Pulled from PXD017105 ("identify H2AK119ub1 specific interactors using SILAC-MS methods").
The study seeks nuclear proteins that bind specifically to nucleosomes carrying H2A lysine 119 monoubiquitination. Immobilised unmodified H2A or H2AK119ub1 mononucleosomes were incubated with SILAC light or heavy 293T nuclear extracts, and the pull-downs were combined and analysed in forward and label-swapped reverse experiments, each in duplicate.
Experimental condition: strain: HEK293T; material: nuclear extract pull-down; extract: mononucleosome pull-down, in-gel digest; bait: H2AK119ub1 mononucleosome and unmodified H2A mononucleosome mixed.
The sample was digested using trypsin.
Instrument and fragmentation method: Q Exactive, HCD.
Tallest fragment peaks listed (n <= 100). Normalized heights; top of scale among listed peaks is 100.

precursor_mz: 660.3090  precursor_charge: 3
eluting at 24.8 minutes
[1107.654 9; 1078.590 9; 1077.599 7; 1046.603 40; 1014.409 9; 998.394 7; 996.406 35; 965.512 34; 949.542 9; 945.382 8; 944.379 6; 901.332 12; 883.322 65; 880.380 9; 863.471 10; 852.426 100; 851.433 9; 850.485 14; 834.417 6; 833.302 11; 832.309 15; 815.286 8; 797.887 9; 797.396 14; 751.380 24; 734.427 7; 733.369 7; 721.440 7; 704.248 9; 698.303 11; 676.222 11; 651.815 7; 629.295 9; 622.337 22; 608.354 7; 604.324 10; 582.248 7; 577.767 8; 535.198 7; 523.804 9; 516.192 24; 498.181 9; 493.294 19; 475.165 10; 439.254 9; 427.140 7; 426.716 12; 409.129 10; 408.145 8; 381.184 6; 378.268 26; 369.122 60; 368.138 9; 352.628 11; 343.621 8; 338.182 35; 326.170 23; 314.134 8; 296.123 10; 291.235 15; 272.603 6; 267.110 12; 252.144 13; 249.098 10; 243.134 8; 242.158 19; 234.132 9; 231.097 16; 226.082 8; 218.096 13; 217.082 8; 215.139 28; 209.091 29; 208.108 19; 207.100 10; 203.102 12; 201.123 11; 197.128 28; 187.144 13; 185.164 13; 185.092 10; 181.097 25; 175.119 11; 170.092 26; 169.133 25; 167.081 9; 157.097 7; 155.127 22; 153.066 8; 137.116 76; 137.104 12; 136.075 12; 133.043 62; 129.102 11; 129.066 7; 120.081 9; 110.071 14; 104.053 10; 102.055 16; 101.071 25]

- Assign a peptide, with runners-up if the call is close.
  QPC[Carbamidomethyl]PSESDIITEEDK[Label:13C(6)15N(2)]SK[Label:13C(6)15N(2)]
Posterior probability: 90%
Next best: nothing close

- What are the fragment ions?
    101.071 a1
  102.055 Imm-E
  133.043 Imm-C(cam)
  137.116 y1-18
  155.127 y1
  208.108 b2-18
  209.091 b2-17
  242.158 y2
  296.123 internal PSE-18
  314.134 internal PSE
  368.138 b3-18
  369.122 b3-17
  378.268 y3
  381.184 internal EDK[Label:13C(6)15N(2)]
  426.716 y7^2+
  475.165 internal TEED
  493.294 y4
  516.192 internal PSESD
  604.324 y5-18
  622.337 y5
  733.369 y6-18
  751.380 y6
  797.396 y14^2+
  834.417 y7-18
  852.426 y7
  883.322 b8-18
  901.332 b8
  965.512 y8
  996.406 b9-18
  1014.409 b9
  1078.590 y9

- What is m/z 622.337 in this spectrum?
  The peak at m/z 622.337 belongs to y5, i.e. the last 5 residues (EDKSK), charge 1+.

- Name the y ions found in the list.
  y1, y2, y3, y4, y5, y6, y7, y8, y9 and y14.

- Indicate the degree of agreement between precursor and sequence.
  m/z calculated: 660.3130. Resulting error: -6.1 ppm.